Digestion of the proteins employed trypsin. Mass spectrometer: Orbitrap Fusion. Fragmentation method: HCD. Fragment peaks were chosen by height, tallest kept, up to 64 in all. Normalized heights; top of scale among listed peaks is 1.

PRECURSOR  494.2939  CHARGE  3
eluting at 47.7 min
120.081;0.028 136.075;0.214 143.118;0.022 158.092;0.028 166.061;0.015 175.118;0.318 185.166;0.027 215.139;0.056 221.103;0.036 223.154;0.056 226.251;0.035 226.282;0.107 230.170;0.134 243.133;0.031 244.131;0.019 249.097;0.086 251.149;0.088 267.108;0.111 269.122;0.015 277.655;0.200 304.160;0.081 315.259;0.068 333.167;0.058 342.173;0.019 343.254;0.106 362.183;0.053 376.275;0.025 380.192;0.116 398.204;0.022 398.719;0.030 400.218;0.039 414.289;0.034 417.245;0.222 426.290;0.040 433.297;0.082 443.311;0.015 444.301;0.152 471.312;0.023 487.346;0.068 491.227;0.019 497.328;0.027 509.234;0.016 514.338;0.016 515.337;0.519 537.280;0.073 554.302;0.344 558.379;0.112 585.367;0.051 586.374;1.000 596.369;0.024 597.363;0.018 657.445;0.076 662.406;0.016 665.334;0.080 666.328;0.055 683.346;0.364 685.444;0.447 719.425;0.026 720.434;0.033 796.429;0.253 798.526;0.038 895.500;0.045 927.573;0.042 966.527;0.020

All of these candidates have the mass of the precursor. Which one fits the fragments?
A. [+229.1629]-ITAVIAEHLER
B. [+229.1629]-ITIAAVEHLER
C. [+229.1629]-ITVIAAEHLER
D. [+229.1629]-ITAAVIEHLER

Select D ([+229.1629]-ITAAVIEHLER). The counts of b and y ions that match are 13 for A, 11 for B, 11 for C and 18 for D.

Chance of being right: 99%
Identified fragments: 158.092 y1-NH3+; 175.118 y1+; 215.139 internal IE-CO; 223.154 internal HL-CO; 230.170 tag ion; 243.133 internal IE; 249.097 internal EH-H2O; 251.149 internal HL; 267.108 internal EH; 277.655 y4++; 304.160 y2+; 315.259 a1+; 333.167 y5-H2O++; 342.173 y5++; 343.254 b1+; 362.183 internal IEH-H2O; 380.192 internal IEH; 398.719 y6++; 400.218 y3-NH3+; 417.245 y3+; 426.290 b2-H2O+; 444.301 b2+; 487.346 a3+; 497.328 b3-H2O+; 509.234 internal EHLE; 515.337 b3+; 537.280 y4-NH3+; 554.302 y4+; 558.379 a4+; 586.374 b4+; 657.445 a5+; 665.334 y5-H2O+; 683.346 y5+; 685.444 b5+; 796.429 y6+; 798.526 b6+; 895.500 y7+; 927.573 b7+; 966.527 y8+